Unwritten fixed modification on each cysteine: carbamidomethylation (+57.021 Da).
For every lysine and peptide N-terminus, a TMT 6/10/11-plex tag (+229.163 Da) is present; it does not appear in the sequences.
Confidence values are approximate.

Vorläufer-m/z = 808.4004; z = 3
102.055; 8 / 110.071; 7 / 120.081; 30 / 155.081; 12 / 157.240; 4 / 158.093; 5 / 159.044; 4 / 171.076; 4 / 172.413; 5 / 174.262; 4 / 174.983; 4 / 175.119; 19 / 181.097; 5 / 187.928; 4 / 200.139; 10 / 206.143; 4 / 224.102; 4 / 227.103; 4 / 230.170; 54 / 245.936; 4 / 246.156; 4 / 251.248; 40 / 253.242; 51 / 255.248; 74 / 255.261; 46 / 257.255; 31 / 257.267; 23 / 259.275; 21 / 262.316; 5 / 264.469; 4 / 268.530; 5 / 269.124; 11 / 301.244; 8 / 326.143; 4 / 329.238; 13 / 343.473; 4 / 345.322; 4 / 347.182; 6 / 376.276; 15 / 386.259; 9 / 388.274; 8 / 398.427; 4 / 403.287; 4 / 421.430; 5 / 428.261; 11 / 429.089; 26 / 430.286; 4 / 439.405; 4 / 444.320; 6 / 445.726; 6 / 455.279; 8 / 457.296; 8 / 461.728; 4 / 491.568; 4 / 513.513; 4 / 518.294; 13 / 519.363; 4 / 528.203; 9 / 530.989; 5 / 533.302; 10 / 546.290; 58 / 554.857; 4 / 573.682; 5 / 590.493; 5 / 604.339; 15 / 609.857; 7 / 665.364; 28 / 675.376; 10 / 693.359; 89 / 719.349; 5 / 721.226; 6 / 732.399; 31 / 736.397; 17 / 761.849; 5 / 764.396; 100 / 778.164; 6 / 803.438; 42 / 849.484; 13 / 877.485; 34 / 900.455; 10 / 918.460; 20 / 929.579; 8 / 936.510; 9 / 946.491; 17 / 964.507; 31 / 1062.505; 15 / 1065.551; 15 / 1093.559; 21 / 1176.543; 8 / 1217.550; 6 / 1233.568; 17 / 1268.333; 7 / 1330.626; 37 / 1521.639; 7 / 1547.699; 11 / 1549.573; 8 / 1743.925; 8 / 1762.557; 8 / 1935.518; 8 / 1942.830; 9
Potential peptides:
- VGCFALSEPGNGSDAGAASTVAR (confident)
Formula: C98[13C]4H164N29[15N]O36S
Monoisotopic mass: 2422.1750 Da
Explained intensity: 58%
Backbone bonds with an ion: 19 of 22
Explained peaks: b5 (764.396), b4 (693.359), b3 (546.290), tag ion (230.170), y9 (803.438), y15 (1330.626), b6 (877.485), y8 (732.399), b7 (964.507), F immonium (120.081), a4 (665.364), b8 (1093.559), y10 (918.460), y1 (175.119), y14 (1233.568), a5 (736.397), b7-H2O (946.491), y12 (1062.505), y6 (604.339), a8 (1065.551), a6 (849.484), b1 (329.238), a3 (518.294), int PG (155.081), int PGN (269.124), y4-H2O (428.261), y5 (533.302), y7 (675.376), y10-H2O (900.455), int PGNGSD (528.203), b2 (386.259), a7 (936.510), E immonium (102.055), a1 (301.244), y13 (1176.543), y1-NH3 (158.093), int PGNG (326.143), y2 (246.156), int EP (227.103)

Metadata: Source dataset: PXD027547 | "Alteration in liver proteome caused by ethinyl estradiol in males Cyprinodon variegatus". The sample was taken from Cyprinodon variegatus. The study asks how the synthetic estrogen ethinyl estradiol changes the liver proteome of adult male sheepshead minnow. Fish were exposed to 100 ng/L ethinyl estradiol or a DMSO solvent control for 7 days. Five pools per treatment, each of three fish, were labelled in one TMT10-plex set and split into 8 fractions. Experimental condition: run type: fraction series; material: liver; sex: male; TMT mix: 5 ethinyl estradiol 100 ng/L pools and 5 solvent control (DMSO) pools; time: 7 days exposure. Peptides were generated by digestion with trypsin. Instrument for these spectra: LTQ Orbitrap Elite.